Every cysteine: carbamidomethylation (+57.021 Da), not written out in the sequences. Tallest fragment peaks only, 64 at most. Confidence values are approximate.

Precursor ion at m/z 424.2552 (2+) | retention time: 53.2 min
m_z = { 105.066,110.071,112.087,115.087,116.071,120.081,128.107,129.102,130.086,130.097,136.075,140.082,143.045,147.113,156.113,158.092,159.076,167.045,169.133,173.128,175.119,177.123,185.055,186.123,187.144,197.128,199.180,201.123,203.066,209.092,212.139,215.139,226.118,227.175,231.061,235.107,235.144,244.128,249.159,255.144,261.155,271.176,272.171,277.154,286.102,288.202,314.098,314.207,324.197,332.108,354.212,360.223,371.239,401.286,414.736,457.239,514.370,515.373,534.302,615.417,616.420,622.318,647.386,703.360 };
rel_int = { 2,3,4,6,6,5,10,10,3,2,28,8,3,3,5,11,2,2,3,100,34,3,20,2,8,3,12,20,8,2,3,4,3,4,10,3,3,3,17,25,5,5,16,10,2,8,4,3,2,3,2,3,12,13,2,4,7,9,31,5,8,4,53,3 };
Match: SILYVPR
Conf.: 95%
Modified residues: none
Calculated monoisotopic mass: 846.4963 Da
Error: -0.6 ppm
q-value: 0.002
Species: Brugia malayi
Precursor neutral mass: 846.496 Da
Order not shown by the fragments: S1-I2
Annotation:
mz,ion
112.087,imm(R-NH3)
136.075,imm(Y)
158.092,y1-NH3
169.133,internal-VP-CO
173.128,a2
175.119,y1
197.128,internal-VP
199.180,internal-IL-CO
201.123,b2
227.175,internal-IL
249.159,internal-LY-CO
255.144,y2-NH3
272.171,y2
277.154,internal-LY
314.207,b3
324.197,y5++
354.212,y3-NH3
371.239,y3
534.302,y4
647.386,y5

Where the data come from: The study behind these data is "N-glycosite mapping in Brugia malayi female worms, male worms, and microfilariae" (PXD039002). Sample organism: Brugia malayi. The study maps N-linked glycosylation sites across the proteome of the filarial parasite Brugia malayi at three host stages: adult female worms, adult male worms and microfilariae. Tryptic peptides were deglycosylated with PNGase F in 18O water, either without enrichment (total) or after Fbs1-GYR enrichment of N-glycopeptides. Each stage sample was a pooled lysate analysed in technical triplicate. Recorded for this sample: material: microfilariae; time: microfilariae; treatment: PNGase F deglycosylation in 18O water; extract: total tryptic peptides (no enrichment). The digest was prepared with trypsin. Peptides were fragmented with HCD and the spectra were recorded on Q Exactive.